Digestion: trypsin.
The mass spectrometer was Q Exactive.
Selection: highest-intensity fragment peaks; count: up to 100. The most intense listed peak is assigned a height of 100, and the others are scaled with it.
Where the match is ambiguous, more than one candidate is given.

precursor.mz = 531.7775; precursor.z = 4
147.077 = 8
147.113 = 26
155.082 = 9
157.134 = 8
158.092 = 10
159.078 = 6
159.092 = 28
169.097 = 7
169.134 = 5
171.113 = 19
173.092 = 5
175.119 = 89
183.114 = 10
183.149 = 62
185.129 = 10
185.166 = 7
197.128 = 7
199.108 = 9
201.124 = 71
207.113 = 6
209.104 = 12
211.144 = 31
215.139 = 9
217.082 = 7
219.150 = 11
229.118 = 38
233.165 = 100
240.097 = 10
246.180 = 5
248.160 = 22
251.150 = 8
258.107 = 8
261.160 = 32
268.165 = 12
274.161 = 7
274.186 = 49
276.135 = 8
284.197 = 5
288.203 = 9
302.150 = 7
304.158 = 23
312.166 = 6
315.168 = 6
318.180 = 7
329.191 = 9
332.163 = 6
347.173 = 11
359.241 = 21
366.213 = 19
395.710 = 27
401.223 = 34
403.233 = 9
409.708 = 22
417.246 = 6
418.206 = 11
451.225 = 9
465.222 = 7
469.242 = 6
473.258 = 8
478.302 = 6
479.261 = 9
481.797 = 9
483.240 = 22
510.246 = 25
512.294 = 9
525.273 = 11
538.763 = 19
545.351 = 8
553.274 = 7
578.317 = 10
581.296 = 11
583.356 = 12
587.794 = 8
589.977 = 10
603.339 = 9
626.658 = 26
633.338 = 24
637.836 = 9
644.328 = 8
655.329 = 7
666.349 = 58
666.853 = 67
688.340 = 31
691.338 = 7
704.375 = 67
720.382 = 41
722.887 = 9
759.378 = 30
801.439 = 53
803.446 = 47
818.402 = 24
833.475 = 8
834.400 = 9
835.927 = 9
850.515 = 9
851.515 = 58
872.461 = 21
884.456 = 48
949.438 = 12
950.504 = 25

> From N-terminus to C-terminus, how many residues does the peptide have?
18 residues long.

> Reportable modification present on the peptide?
No modification to report.

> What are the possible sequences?
VEQPGSRPWHFVAMVEVR, confident

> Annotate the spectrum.
y1-NH3+ = 158.092, Imm-W = 159.092, y1+ = 175.119, a2+ = 201.124, b2+ = 229.118, y2+ = 274.186, FVA internal = 318.180, VAMV internal = 401.223, y3+ = 403.233, b10++ = 587.794, y15+++ = 589.977, y5+ = 633.338, y6+ = 704.375, y7+ = 803.446, b8-NH3+ = 834.400, y14++ = 835.927, y15++ = 884.456, y8+ = 950.504

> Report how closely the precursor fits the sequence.
Calculated m/z 531.7756 implies an error of +3.5 ppm.